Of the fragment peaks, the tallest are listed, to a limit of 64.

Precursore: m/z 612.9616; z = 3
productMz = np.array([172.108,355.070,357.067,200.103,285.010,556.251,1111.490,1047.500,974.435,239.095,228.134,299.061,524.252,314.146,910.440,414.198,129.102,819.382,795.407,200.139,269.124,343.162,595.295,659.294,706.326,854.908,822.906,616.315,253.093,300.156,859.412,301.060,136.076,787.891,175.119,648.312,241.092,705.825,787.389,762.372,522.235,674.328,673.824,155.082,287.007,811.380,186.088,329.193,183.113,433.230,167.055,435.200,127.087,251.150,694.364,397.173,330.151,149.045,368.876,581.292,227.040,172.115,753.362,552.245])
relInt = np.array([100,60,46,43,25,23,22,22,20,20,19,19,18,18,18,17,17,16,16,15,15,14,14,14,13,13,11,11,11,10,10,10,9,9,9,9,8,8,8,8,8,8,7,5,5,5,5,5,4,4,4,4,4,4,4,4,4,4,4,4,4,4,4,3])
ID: [Carbamidomethyl]-AANLDAIHDTVHEM[Oxidation]AR
Match confidence: likely
Observed mass: 1835.863 Da
Matched peaks: a2+ 172.108; b2+ 200.103; y9++ 556.251; y9+ 1111.490; y9-CH4SO+ 1047.500; y8+ 974.435; int. NL 228.134; b5-H2O+ 524.252; b3+ 314.146; y8-CH4SO+ 910.440; int. ANLD 414.198; y14++ 819.382; y7-CH4SO+ 795.407; int. NL-CO 200.139; int. NLD 343.162; y5-CH4SO+ 595.295; y5+ 659.294; y12++ iso1 706.326; y15++ 854.908; y15-CH4SO++ 822.906; y11-CH4SO++ 616.315; int. HD 253.093; int. LDA 300.156; y7+ 859.412; y14-CH4SO++ iso1 787.891; y1+ 175.119; y11++ 648.312; y12++ 705.825; y14-CH4SO++ 787.389; y13++ 762.372; y4+ 522.235; y12-CH4SO++ iso1 674.328; y12-CH4SO++ 673.824; int. AN 186.088; y3-CH4SO+ 329.193; int. IH 251.150; y6-CH4SO+ 694.364; y5++ 330.151; y13-H2O++ 753.362

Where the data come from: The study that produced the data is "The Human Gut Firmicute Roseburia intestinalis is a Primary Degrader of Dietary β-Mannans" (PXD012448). Material from Roseburia intestinalis L1-82 was analysed. Conditions of this sample: strain: L1-82; genome: PRJNA30005; medium: YCFA with 0.5% acetylated galactoglucomannan; time: mid-exponential phase. Peptides were generated by digestion with trypsin. Note that the data were acquired on Q Exactive with HCD fragmentation.